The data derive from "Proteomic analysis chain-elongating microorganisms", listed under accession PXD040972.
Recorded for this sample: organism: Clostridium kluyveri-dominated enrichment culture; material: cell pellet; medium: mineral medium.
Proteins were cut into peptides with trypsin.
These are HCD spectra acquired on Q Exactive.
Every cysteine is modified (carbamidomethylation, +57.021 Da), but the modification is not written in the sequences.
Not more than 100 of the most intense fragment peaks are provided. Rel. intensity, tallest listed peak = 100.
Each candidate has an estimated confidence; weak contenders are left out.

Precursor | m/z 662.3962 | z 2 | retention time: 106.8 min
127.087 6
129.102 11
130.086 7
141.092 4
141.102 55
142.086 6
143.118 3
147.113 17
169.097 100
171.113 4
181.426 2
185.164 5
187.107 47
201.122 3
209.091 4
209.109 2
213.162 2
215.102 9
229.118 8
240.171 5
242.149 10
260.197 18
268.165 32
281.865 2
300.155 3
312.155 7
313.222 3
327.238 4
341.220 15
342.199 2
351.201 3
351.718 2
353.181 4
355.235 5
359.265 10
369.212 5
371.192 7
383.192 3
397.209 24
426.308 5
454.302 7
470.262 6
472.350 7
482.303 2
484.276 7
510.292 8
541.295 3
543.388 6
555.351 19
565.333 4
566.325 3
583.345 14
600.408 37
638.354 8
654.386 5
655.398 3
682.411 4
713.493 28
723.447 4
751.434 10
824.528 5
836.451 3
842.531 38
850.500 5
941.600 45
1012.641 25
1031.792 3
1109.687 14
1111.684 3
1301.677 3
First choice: no peptide assigned
Measured neutral mass: 1322.778 Da